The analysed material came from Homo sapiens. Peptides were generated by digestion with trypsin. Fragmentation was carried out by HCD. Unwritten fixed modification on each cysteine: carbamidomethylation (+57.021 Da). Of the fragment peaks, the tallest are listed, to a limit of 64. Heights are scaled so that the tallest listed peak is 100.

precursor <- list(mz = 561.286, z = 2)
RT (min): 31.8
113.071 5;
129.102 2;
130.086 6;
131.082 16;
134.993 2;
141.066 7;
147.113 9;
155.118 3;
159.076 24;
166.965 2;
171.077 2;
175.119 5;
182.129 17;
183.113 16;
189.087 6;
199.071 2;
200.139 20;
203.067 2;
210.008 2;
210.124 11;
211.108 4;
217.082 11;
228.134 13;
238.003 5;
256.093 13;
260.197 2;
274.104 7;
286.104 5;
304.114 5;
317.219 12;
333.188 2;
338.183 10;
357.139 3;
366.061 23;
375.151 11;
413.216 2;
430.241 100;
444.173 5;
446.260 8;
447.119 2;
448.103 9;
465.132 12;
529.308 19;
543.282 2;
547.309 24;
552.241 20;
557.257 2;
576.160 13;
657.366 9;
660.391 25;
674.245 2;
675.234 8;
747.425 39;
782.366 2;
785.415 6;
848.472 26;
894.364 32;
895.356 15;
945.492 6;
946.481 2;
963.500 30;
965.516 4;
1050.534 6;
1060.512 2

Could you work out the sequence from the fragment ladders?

The precursor m/z of 561.286 at charge 2+ translates to a neutral mass of 1120.557 Da.

y fragments, read from the C-terminus, starting with one water and one proton (19.018):
y1 147.113: +128.095 = K
y2 260.197: +113.084 = L/I
y3 317.219: +57.022 = G
y4 446.260: +129.041 = a gap consistent with E
y5 547.309: +101.049 = T
y6 660.391: +113.082 = L/I
y7 747.425: +87.034 = S
y8 848.472: +101.047 = T
y9 963.500: +115.028 = D
y10 1050.534: +87.034 = S
MH+ minus the last y ion: 71.03 = A

The b ladder begins at 1.007 (a proton) and is read from the N-terminus:
b2 159.076: +158.069 = a gap that may be A + S, or G + T (this step gives no order)
b3 274.104: +115.028 = D
b4 375.151: +101.047 = T

Reading, N- to C-terminus: ASDTSLT<129.041>GLK (unresolved stretches are given as masses). I and L are not distinguished.

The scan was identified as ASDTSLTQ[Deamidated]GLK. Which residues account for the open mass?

Q[Deamidated] accounts for the 129.041 gap (calc. 129.043).
The whole peptide comes to 1120.561 Da, against 1120.557 measured.

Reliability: 99%
Fragment matches: 129.102 y1-H2O, 130.086 y1-NH3, 131.082 a2, 141.066 b2-H2O, 147.113 y1, 159.076 b2, 171.077 int. TS-H2O, 189.087 int. TS, 199.071 int. DT-H2O, 203.067 int. SD, 217.082 int. DT, 256.093 b3-H2O, 260.197 y2, 274.104 b3, 286.104 int. SDT-H2O, 304.114 int. SDT, 317.219 y3, 357.139 b4-H2O, 375.151 b4, 444.173 b5-H2O, 446.260 y4, 547.309 y5, 557.257 b6-H2O, 660.391 y6, 747.425 y7, 848.472 y8, 945.492 y9-H2O, 946.481 y9-NH3, 963.500 y9, 1050.534 y10